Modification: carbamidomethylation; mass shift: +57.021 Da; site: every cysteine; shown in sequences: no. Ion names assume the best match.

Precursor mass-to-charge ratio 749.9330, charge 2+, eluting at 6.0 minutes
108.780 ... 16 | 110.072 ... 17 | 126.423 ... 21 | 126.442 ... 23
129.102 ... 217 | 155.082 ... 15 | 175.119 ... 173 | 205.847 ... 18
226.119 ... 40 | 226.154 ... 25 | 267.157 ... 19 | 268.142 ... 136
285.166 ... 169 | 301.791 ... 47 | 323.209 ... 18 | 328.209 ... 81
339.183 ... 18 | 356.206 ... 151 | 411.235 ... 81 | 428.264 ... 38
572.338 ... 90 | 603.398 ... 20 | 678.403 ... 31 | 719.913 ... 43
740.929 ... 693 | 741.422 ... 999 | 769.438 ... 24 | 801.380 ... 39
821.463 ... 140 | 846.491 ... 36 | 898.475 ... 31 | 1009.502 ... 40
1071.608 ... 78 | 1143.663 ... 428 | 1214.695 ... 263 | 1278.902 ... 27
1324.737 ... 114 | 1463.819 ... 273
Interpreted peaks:
- 175.119: y1 +R
- 428.264: y4 +PGV
- 821.463: y8
- 411.235: y8^2
- 1143.663: y11 +PPK
- 572.338: y11^2
- 1214.695: y12 +A
- 285.166: b2 +QR
- 356.206: b3 +A
- 678.403: b6 +PPK
- 846.491: b8 +PA
- 1071.608: b10 +PQ
- 1324.737: b13 +PGV
- 267.157: b2-H2O
- 268.142: b2-NH3
- 339.183: b3-NH3
- 328.209: a3
- 740.929: p-H2O^2
- 741.422: p-NH3^2
- 155.082: PG internal
- 226.119: PQ internal
- 226.154: PK internal
- 323.209: PPK internal
Ranking:
1. QRAPPKPAPQPGVR, probability 90%
Modifications: none
Calculated monoisotopic mass: 1497.8528 Da
Precursor error: -0.9 ppm
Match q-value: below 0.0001
Neutral mass: 1497.851 Da
Stretches of unproven order: Q1-R2, P4-K6, P7-A8, P9-Q10, P11-V13

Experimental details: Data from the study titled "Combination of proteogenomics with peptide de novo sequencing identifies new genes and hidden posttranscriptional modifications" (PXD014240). The sample analysed here came from Sordaria macrospora. The protein sample was treated with trypsin for digestion.